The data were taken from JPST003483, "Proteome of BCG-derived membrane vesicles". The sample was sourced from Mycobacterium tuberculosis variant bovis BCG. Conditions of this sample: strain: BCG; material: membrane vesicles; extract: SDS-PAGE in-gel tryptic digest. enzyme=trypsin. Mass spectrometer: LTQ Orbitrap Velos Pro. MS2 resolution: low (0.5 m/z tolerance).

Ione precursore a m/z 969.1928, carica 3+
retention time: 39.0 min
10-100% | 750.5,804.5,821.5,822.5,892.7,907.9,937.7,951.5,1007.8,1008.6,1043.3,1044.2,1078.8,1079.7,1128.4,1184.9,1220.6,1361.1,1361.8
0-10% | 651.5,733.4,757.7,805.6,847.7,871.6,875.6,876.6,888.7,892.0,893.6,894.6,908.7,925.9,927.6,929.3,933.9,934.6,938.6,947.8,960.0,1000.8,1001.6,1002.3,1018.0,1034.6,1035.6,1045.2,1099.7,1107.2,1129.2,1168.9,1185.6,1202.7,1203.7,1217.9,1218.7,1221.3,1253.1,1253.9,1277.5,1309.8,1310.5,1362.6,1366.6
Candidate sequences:
1. [Carbamidomethyl]-GAPALALVAAPRPDASYQDIDNAVALLR 35%
Interpreted peaks: b(7) at 651.5, b(8) at 750.5, b(9) at 821.5, b(9) iso1 at 822.5, y(8) at 871.6, b(10) at 892.7, b(10) iso1 at 893.6, y(26)^3 at 907.9, y(18)^2 at 1007.8, y(19)^2 at 1043.3, y(20)^2 at 1078.8, y(10) at 1099.7, y(21)^2 at 1128.4, y(22)^2 at 1184.9, b(24)^2 at 1217.9, y(23)^2 at 1220.6, b(26)^2 at 1309.8, y(26)^2 at 1361.1, b(27)^2 at 1366.6